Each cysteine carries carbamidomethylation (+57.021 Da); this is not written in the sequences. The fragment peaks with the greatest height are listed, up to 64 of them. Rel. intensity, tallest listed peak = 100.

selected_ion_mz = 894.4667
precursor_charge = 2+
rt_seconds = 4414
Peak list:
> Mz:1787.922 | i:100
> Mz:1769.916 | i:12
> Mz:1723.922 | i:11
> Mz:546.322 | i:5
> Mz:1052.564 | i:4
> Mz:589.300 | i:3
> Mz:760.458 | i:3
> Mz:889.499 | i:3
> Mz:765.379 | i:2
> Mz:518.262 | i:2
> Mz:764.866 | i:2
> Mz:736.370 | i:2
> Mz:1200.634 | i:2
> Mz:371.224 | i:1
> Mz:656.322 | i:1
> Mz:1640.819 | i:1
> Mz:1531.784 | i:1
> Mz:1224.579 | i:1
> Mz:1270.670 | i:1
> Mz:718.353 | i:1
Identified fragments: p = 1787.922 | y5 = 546.322 | y9 = 1052.564 | b5 = 589.300 | y7 = 760.458 | y8 = 889.499 | b4 = 518.262 | b13^2 = 764.866 | b6 = 736.370 | b3 = 371.224 | b11-H2O^2 = 656.322 | b10-H2O = 1224.579 | y11 = 1270.670 | b6-H2O = 718.353
Proposed sequence: EKLM[+15.9949]AFYETISQAIK
Confidence: near certain
Formula: C81H130N18O25S | Calculated monoisotopic mass: 1786.9175 Da | Share of listed intensity explained: 81% | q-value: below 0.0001 | Precursor neutral mass: 1786.919 Da | Order not fixed by the main ion series: E1-L3, T9-I10, S11-A13, I14-K15

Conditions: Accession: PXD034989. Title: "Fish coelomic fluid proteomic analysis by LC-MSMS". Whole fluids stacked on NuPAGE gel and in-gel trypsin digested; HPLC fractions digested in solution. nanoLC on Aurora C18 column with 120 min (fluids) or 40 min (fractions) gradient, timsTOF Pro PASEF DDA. Peptides were produced with trypsin as the protease. What were the spectra measured on? timsTOF Pro.